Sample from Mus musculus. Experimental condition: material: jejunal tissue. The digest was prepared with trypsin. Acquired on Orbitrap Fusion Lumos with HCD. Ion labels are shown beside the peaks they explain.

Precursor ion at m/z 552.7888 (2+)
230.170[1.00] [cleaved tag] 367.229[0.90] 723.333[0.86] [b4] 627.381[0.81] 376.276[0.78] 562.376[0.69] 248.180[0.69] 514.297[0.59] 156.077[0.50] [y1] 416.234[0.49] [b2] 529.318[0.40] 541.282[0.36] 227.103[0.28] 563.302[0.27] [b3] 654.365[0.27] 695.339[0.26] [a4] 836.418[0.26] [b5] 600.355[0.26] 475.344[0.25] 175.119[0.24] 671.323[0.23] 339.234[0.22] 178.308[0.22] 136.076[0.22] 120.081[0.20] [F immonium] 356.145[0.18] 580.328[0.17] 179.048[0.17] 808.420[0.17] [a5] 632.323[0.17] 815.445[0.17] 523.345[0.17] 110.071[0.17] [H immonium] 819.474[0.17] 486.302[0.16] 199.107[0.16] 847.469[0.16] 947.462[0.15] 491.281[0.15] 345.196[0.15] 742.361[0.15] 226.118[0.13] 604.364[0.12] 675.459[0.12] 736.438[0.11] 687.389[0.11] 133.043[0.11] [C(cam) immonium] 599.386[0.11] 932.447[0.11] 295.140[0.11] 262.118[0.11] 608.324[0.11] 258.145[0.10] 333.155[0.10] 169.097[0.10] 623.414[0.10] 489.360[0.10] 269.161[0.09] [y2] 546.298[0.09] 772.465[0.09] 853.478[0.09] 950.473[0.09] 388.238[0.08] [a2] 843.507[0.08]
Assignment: [TMT6plex]-ADFC[Carbamidomethyl]IIH
Confidence: high
Modifications: a TMT 6/10/11-plex tag on the N-terminus and carbamidomethylation on C4
Molecular formula: C47[13C]4H78N11[15N]O13S
Calculated monoisotopic mass: 1103.5637 Da
Mass error: -0.6 ppm
Intensity explained: 28%
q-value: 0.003
Observed mass: 1103.563 Da
Specificity: one end was not made by the enzyme
Residues the ladder does not order: A1-D2